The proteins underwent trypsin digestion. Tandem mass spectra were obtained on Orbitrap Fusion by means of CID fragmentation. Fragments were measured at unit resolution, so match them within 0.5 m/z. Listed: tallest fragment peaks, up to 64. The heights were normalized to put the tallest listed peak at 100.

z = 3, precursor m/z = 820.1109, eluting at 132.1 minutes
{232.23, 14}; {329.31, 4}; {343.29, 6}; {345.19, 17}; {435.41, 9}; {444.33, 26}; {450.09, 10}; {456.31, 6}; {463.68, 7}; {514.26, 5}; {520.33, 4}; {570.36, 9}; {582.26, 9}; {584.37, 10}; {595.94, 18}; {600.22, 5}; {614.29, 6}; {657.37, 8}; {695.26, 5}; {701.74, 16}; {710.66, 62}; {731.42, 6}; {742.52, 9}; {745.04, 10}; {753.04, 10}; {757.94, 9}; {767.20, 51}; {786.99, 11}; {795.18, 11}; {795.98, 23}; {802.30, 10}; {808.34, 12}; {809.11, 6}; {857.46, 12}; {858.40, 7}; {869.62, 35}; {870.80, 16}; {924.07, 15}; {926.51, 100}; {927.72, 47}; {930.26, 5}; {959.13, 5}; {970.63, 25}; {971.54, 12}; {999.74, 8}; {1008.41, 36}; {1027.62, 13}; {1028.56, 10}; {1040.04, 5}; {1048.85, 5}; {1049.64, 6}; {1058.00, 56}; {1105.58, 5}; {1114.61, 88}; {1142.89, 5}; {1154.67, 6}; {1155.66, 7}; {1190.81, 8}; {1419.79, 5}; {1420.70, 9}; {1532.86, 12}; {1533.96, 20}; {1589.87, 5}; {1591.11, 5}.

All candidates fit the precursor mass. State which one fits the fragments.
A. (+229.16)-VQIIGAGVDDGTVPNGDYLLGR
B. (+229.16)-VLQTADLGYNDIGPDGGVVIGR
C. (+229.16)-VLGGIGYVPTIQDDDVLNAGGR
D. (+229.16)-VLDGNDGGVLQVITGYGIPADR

Best fit: B

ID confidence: 0.99
Annotated peaks: 926.51 -> y10; 710.66 -> b11^2; 1058.00 -> b19^2; 767.20 -> b12^2; 1008.41 -> b18^2; 869.62 -> y9; 444.33 -> y4; 970.63 -> b7; 595.94 -> b9^2; 345.19 -> y3; 870.80 -> y9+i; 232.23 -> y2; 1027.62 -> b8; 971.54 -> b7+i; 857.46 -> b6; 1532.86 -> b12; 1028.56 -> b8+i; 745.04 -> y15^2; 757.94 -> b12-H2O^2; 570.36 -> b3; 742.52 -> b5; 435.41 -> y9^2; 1190.81 -> b9; 657.37 -> y7; 858.40 -> b6+i; 1154.67 -> y12; 1419.79 -> b11; 1589.87 -> b13; 930.26 -> b16^2; 1142.89 -> b21^2; 329.31 -> b1; 520.33 -> y11^2